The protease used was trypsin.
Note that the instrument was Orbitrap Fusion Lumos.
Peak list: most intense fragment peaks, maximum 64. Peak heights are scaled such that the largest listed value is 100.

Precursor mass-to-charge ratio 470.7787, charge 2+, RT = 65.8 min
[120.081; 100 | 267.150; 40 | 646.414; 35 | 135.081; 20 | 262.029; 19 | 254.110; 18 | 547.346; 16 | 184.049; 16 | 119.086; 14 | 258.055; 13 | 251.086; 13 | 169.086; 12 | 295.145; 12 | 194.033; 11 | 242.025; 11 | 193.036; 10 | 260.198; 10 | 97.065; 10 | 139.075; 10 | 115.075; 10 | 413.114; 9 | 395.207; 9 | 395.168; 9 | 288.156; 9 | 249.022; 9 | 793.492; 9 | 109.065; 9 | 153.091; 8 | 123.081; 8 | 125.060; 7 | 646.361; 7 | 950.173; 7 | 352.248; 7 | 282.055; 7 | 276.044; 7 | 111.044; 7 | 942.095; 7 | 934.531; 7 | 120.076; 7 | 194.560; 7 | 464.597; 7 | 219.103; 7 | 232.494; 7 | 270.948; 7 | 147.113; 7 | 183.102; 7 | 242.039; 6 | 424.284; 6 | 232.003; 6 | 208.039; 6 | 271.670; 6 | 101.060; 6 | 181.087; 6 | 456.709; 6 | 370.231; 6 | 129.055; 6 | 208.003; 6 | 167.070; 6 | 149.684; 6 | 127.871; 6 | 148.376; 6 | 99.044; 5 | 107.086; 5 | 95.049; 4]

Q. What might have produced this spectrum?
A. FFVSSLLK - confident, 98%

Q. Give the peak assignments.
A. 120.08 (imm(F)); 147.11 (y1); 260.20 (y2); 267.15 (a2); 288.16 (internal SSL); 295.15 (b2); 547.35 (y5); 646.41 (y6); 793.49 (y7)

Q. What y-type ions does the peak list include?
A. y1, y2, y5, y6 and y7.

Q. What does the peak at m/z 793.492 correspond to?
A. The signal at m/z 793.492 is annotated y7: the last 7 residues (FVSSLLK), charge 1+.